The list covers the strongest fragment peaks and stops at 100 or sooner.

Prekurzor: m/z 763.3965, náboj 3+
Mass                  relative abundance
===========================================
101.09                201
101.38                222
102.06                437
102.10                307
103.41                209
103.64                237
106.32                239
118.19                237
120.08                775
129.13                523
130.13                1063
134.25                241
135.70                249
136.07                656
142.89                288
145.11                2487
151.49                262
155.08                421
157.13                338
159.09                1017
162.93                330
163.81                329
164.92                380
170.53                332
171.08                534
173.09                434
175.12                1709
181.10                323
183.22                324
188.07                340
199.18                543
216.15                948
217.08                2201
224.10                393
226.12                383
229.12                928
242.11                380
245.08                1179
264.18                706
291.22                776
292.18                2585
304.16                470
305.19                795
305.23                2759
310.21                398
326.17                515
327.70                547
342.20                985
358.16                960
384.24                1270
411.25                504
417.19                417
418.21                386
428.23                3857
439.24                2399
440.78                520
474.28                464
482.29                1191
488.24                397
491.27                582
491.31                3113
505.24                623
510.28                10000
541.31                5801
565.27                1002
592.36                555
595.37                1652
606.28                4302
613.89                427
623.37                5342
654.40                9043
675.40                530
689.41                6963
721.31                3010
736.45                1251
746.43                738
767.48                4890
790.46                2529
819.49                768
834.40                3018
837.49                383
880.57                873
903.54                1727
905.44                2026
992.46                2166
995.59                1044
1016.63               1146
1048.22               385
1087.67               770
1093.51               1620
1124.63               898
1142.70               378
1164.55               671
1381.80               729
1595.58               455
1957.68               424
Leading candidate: [iTRAQ4plex]-APDIILLDEATSALDTSNER (prob. 99%)
Modified residues: an iTRAQ 4-plex tag on the N-terminus | Formula: C94[13C]3H162N25[15N]O37 | Theoretical neutral mass: 2287.1665 Da | Backbone bonds with an ion: 18 of 19 | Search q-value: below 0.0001 | Protein's organism: Mus musculus | Observed mass: 2287.168 Da | Order not fixed by the main ion series: P2-D3
Peak assignments:
Imm-E: 102.06
intact tag: 145.11
y(1): 175.12
b(1): 216.15
y(2): 304.16
int(PDI): 326.17
int(DII): 342.20
int(LDE): 358.16
y(3): 418.21
b(3): 428.23
y(4): 505.24
b(4): 541.31
y(5): 606.28
b(5): 654.40
y(6): 721.31
b(6): 767.48
y(7): 834.40
b(7): 880.57
y(8): 905.44
y(9): 992.46
b(8): 995.59
y(10): 1093.51
b(9): 1124.63
y(11): 1164.55

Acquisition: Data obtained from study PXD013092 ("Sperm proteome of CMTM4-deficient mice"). Taxonomy: Mus musculus. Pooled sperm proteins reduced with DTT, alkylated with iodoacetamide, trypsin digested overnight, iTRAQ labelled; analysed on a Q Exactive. Sample details: material: sperm; itraq mix: Cmtm4 knockout and wild type. Enzyme: trypsin. MS used: Q Exactive.